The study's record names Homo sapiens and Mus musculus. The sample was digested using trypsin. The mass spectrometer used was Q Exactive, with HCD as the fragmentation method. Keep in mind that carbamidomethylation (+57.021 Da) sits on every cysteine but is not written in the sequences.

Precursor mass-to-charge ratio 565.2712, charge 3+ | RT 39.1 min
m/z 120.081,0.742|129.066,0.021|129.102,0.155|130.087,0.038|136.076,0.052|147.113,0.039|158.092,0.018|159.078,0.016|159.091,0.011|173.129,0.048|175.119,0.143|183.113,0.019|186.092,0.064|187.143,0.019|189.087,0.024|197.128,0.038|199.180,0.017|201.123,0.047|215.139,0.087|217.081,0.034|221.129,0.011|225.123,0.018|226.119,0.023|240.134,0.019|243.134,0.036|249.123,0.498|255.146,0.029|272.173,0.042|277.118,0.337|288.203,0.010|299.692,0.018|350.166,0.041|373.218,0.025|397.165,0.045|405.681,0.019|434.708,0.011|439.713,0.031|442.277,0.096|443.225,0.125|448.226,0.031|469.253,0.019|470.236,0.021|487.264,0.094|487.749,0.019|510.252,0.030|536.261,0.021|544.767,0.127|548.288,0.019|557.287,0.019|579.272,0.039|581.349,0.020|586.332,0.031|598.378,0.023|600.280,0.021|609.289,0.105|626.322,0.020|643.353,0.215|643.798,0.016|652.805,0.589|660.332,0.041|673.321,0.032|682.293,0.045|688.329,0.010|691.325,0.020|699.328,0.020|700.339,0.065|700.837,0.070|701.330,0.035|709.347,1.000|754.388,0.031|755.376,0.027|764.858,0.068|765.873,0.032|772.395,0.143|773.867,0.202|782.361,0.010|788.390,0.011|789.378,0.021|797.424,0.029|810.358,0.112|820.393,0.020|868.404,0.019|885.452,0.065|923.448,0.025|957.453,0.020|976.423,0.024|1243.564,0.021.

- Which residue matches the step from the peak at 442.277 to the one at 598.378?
  With a residue mass of 156.101, arginine (R) matches the gap of 156.101.

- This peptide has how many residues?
  Number of residues: 14.

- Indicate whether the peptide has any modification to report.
  No, nothing to report.

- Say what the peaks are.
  [(175.12, "y1 +R"), (288.20, "y2 +L"), (442.28, "y4 +PG"), (598.38, "y5 +R"), (299.69, "y5^2"), (487.75, "y8^2 +CSE"), (544.77, "y9^2 +N"), (609.29, "y10^2 +E"), (652.81, "y11^2 +S"), (709.35, "y12^2 +L"), (773.87, "y13^2 +E"), (277.12, "b2 +FE"), (158.09, "y1-NH3"), (581.35, "y5-NH3"), (797.42, "y7-NH3"), (957.45, "y8-NH3"), (600.28, "y10-H2O^2"), (643.80, "y11-H2O^2"), (700.34, "y12-H2O^2"), (700.84, "y12-NH3^2"), (764.86, "y13-H2O^2"), (249.12, "a2"), (173.13, "internal LS-CO"), (183.11, "internal LS-H2O"), (189.09, "internal SE-CO"), (201.12, "internal LS"), (215.14, "internal EL-CO"), (217.08, "internal SE"), (225.12, "internal EL-H2O"), (243.13, "internal EL"), (470.24, "internal SERP"), (120.08, "imm. F")]

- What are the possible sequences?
  FELSENCSERPGLR, near certain
Another precursor seems to contribute: VCHLGDQLEGVNTPR/3 at m/z 565.61, with y2 272.17, y3 373.22, b3 397.17, y4 487.26, b4 510.25, y5 586.33, y6 643.35, b6 682.29, y7 772.40, b7 810.36